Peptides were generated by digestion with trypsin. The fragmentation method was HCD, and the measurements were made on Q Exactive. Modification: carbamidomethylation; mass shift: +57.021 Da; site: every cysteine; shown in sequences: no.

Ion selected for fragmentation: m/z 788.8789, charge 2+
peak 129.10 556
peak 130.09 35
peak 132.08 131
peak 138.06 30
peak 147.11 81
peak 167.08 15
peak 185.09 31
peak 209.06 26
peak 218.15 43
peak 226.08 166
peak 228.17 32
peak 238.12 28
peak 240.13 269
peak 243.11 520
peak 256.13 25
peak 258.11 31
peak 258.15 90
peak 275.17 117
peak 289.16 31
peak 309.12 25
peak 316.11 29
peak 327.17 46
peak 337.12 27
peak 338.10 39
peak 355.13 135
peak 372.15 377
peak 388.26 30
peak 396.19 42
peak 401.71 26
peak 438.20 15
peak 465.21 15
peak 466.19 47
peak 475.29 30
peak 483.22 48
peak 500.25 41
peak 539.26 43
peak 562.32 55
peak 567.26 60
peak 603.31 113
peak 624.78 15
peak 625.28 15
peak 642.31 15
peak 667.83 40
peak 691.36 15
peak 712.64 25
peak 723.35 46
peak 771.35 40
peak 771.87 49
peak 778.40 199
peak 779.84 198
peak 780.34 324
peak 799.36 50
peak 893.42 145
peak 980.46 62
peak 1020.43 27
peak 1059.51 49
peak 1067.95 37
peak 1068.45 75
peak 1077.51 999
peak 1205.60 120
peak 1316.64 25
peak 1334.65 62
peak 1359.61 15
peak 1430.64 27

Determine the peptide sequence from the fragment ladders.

Neutral mass 1575.743 Da (precursor m/z 788.8789, 2+).

y ladder (C-terminus first), start = water + proton (19.018):
y1 147.11: +128.09 = K
y2 218.15: +71.04 = A
y3 275.17: +57.02 = G
y4 388.26: +113.09 = L/I
y5 475.29: +87.03 = S
y6 562.32: +87.03 = S
y7 691.36: +129.04 = E
y8 778.40: +87.04 = S
y9 893.42: +115.02 = a mass that would fit D
y10 980.46: +87.04 = S
y11 1077.51: +97.05 = P
y12 1205.60: +128.09 = K
y13 1334.65: +129.05 = E
Between the last y ion and the whole peptide (MH+): 242.10 = a gap that could be N + Q

b series, N-terminal residue first, counted from a proton (1.007):
b2 243.11: +242.10 = a gap that could be N + Q
b3 372.15: +129.04 = E
b4 500.25: +128.10 = K
b 799.36: +299.11 = residues not identified by this step
b 1359.61: +560.25 = residues not identified by this step
b 1430.64: +71.03 = A
Subtract the last b ion from the whole peptide (MH+, less water): 128.10 = K

Partial sequence: [242.10 Da]EKPS[115.02 Da]SESSLGAK. L = Leu or Ile.

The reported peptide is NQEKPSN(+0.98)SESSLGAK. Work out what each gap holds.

242.10 = NQ (calculated 242.102)
115.02 = N(+0.98) (calculated 115.027)
Peptide mass: 1575.738 Da (calculated).

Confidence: high, 99%
Labelled peaks: y1-18 129.10, y1-17 130.09, y1 147.11, internal PS-18 167.08, internal PS 185.09, y2 218.15, b2-17 226.08, b2 243.11, internal QE 258.11, y3-17 258.15, y3 275.17, b3-17 355.13, b3 372.15, y4 388.26, y5 475.29, b4-17 483.22, b4 500.25, y11^2+ 539.26, y6 562.32, y12^2+ 603.31, y13^2+ 667.83, y7 691.36, y14-17^2+ 723.35, y8 778.40, b7 799.36, y9 893.42, y10 980.46, y11-18 1059.51, y11 1077.51, y12 1205.60, y13-18 1316.64, y13 1334.65, b13 1359.61, b14 1430.64